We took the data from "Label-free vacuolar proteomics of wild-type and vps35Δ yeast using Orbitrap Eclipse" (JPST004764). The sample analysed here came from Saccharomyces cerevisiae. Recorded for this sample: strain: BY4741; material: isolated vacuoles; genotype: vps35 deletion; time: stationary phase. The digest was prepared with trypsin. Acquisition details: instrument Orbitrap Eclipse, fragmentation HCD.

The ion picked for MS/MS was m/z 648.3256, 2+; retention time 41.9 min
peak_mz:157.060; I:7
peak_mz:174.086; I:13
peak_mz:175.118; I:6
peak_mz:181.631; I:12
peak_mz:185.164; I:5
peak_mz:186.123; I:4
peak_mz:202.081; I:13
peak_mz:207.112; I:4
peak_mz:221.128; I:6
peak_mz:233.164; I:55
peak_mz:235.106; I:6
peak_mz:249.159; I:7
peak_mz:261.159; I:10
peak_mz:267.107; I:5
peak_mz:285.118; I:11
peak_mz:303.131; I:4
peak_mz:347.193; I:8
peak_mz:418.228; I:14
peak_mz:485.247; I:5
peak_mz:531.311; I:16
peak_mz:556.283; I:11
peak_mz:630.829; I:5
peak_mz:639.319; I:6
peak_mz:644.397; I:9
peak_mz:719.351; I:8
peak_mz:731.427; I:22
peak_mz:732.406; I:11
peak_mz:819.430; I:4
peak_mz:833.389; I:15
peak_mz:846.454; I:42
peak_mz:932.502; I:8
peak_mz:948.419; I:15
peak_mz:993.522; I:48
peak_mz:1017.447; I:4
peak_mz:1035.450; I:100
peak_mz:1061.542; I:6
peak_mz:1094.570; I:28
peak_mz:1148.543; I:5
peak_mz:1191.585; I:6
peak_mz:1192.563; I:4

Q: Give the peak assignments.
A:
347.193 y3
418.228 y4
531.311 y5
644.397 y6
731.427 y7
846.454 y8
993.522 y9
1094.570 y10
202.081 b2
303.131 b3
285.118 b3-H2O
174.086 a2
639.319 parent-H2O^2

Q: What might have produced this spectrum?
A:
  NSTFDSLLAAEK [99%]